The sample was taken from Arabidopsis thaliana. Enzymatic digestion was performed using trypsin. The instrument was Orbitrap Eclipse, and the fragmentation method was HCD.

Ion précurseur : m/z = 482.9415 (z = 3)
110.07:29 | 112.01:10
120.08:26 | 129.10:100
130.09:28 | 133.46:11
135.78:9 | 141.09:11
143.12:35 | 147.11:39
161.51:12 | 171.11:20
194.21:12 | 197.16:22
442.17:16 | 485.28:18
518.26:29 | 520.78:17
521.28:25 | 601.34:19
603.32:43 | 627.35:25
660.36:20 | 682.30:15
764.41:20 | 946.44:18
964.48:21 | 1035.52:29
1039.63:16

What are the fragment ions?
- y1 +K, 147.11
- y5, 627.35
- y6 +H, 764.41
- y8 +AE, 964.48
- y9 +A, 1035.52
- y9^2, 518.26
- y11^2 +GI, 603.32
- b10^2, 520.78
- y1-H2O, 129.10
- y1-NH3, 130.09
- internal IG-CO, 143.12
- internal IG, 171.11
- imm H, 110.07
- imm F, 120.08

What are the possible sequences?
{"KIGIAAEHGYFLK": "99%"}

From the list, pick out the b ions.
b10.

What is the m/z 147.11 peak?
The identity of the m/z 147.11 peak is y1: the last residue (K), charge 1+.

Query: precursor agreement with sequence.
The error is -0.3 ppm, given a calculated m/z of 482.9416.

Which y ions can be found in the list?
y1, y5, y6, y8, y9 and y11.